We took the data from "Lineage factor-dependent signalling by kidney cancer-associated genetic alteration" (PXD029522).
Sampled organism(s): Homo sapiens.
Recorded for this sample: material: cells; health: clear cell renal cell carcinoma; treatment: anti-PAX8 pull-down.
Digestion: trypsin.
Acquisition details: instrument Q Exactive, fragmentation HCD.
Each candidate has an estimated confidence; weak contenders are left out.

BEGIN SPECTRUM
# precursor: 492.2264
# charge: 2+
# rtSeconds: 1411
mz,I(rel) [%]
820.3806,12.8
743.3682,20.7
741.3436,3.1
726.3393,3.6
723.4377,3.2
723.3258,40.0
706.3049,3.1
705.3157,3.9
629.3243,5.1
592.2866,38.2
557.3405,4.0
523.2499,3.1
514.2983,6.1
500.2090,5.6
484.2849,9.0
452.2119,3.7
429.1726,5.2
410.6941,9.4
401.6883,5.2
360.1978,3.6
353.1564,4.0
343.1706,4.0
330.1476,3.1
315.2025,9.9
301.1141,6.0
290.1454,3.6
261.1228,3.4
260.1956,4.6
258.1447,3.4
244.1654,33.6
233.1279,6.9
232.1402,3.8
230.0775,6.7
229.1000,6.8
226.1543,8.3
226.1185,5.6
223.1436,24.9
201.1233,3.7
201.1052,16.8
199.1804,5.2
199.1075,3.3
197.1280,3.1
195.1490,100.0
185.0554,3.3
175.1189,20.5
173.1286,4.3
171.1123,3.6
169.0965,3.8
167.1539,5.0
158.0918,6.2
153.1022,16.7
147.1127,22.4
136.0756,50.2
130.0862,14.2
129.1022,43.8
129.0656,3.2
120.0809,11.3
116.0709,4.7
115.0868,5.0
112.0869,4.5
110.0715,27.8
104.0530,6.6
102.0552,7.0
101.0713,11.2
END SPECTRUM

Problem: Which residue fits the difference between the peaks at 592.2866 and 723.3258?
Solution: A gap of 131.0392 fits methionine (M), residue mass 131.0405.

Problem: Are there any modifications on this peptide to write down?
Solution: Negative.

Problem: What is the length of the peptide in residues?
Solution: 8 residues long.

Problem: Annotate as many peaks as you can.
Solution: 175.1189 is y1, 232.1402 is y2, 360.1978 is y3, 592.2866 is y5, 723.3258 is y6, 820.3806 is y7, 410.6941 is y7++, 261.1228 is b2, 158.0918 is y1-NH3, 343.1706 is y3-NH3, 705.3157 is y6-H2O, 706.3049 is y6-NH3, 401.6883 is y7-H2O++, 233.1279 is a2, 330.1476 is internal PMT, 101.0713 is Q immonium, 104.0530 is M immonium, 112.0869 is R-NH3 immonium, 136.0756 is Y immonium

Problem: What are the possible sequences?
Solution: YPMTMQGR
Estimated probability: 0.99

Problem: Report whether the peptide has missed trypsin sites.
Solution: The peptide contains none.